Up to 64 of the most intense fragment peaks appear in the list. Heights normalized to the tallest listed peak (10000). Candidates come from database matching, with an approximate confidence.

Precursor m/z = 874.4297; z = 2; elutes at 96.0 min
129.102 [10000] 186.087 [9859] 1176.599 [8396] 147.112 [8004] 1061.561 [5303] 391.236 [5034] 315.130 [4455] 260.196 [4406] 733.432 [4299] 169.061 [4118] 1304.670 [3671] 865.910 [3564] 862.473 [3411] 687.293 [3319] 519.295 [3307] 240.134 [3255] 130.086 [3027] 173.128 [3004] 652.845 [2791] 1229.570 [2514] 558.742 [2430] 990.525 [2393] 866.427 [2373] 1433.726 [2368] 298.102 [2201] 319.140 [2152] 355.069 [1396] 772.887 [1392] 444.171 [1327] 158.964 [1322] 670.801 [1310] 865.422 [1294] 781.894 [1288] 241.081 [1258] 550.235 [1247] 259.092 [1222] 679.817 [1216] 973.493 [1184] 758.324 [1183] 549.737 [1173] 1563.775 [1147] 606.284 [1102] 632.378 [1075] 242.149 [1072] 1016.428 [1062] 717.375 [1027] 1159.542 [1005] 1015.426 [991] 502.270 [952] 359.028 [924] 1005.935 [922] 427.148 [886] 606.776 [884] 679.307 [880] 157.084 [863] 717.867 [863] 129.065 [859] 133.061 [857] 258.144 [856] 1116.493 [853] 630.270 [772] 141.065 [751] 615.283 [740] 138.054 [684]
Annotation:
147.112: y1
260.196: y2
391.236: y3
519.295: y4
632.378: y5
733.432: y6
862.473: y7
990.525: y8
1061.561: y9
1176.599: y10
1304.670: y11
652.845: y11++
1433.726: y12
717.375: y12++
781.894: y13++
186.087: b2
315.130: b3
444.171: b4
687.293: b6
758.324: b7
1015.426: b9
558.742: b10++
1229.570: b11
615.283: b11++
679.307: b12++
129.102: y1-H2O
130.086: y1-NH3
502.270: y4-NH3
973.493: y8-NH3
772.887: y13-H2O++
169.061: b2-NH3
298.102: b3-NH3
427.148: b4-NH3
549.737: b10-H2O++
550.235: b10-NH3++
606.284: b11-H2O++
606.776: b11-NH3++
670.801: b12-NH3++
865.422: precursor-H2O++
865.910: precursor-NH3++
240.134: int(EK-H2O)
241.081: int(EE-H2O)
242.149: int(LQ)
258.144: int(EK)
259.092: int(EE)
1016.428: b9 isotope
Leading candidate: GQEEKDAQETLQMLK, 99%
Formula: C72H122N20O28S; Theoretical neutral mass: 1746.8458 Da; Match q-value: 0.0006; Neutral mass: 1746.845 Da

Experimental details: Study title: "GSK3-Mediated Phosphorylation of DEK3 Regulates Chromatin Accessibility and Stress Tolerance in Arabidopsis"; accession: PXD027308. The sample originates from Arabidopsis thaliana. Sample conditions: material: seedling nuclei; time: 10 days old; genotype: DEK3 T313D-GFP (phospho-mimic); treatment: GFP immunoprecipitation; extract: anti-GFP pull-down of cross-linked nuclear extract. Digest: trypsin. Instrument = Q Exactive; fragmentation = HCD.